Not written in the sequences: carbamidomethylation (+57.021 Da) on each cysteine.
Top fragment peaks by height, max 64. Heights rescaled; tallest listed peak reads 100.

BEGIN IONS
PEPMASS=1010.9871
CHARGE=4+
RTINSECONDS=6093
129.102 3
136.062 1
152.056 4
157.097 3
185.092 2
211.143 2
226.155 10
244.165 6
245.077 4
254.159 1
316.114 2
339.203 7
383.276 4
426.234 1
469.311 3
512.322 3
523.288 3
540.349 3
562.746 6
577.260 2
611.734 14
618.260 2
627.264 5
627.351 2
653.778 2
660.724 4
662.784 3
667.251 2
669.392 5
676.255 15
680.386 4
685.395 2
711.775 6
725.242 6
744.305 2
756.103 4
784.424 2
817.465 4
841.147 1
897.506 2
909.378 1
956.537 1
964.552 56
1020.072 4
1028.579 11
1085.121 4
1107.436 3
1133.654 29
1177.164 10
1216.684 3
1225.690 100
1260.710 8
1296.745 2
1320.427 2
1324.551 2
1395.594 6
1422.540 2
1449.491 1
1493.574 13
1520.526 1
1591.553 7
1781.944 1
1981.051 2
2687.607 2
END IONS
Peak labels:
244.165,y2
469.311,y4
540.349,y5
669.392,y6
784.424,y7
897.506,y8
964.552,y18++
1028.579,y19++
1085.121,y20++
1133.654,y21++
756.103,y21+++
1177.164,y22++
1225.690,y23++
817.465,y23+++
841.147,y24+++
1296.745,y25++
383.276,b3
512.322,b4
627.351,b5
909.378,b7
1320.427,b10
660.724,b10++
1449.491,b11
725.242,b11++
1520.526,b12
1591.553,b13
129.102,y1-H2O
226.155,y2-H2O
1020.072,y19-NH3++
1216.684,y23-H2O++
1107.436,b9-H3PO4
611.734,b10-H3PO4++
676.255,b11-H3PO4++
1422.540,b12-H3PO4
711.775,b12-H3PO4++
1493.574,b13-H3PO4
157.097,PS-CO internal
185.092,PS internal
211.143,PL internal
245.077,ED internal
254.159,RP internal
316.114,DEA internal
339.203,PLQ internal
426.234,SPLQ internal
523.288,PSPLQ internal
Possible sequences:
1. RLLEDS[Phospho]DS[Phospho]EDEAAPSPLQPALRPNPTAILDEAPKPK | high
Precursor error: +0.3 ppm; Explained intensity: 87%; Observed mass: 4039.919 Da

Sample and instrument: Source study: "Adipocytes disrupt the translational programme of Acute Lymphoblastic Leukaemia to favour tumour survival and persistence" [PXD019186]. The sample was prepared from Homo sapiens. The sample: strain: Nalm-6; material: leukaemia cells isolated from co-culture; health: acute lymphoblastic leukaemia; medium: RPMI 1640 with 10% FBS; extract: phosphopeptides (TiO2 enrichment). The sample was digested using trypsin. Spectra from Q Exactive.